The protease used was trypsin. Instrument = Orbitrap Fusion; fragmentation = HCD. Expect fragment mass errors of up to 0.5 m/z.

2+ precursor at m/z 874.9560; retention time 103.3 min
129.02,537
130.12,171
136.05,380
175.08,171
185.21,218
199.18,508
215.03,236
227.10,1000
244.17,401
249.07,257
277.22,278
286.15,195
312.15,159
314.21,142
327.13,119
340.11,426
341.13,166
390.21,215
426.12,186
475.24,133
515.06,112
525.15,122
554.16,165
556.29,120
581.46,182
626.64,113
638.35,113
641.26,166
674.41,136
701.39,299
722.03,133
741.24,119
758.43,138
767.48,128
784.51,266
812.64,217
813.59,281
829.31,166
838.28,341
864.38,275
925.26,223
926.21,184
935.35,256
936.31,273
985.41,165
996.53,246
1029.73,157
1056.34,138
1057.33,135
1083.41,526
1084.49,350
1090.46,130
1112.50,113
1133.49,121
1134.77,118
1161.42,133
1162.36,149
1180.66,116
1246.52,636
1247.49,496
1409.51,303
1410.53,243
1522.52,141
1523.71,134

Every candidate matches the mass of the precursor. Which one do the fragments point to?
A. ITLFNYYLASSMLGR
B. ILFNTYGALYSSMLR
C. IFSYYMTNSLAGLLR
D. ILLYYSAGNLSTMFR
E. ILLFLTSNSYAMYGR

D, which is ILLYYSAGNLSTMFR. Ion matches (b and y): 4 for A, 3 for B, 3 for C, 11 for D and 7 for E.

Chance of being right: 99%
Peak identities: 175.08 -> y1+ +R; 554.16 -> y4+ +TMF; 641.26 -> y5+ +S; 925.26 -> y8+ +GNL; 996.53 -> y9+ +A; 1083.41 -> y10+ +S; 1246.52 -> y11+ +Y; 1409.51 -> y12+ +Y; 1522.52 -> y13+ +L; 227.10 -> b2+ +IL; 340.11 -> b3+ +L; 1090.46 -> b10-H2O+; 199.18 -> a2+; 312.15 -> a3+; 475.24 -> a4+; 638.35 -> a5+; 136.05 -> imm Y; 1084.49 -> y10+ M+1; 1247.49 -> y11+ M+1; 1410.53 -> y12+ M+1; 1523.71 -> y13+ M+1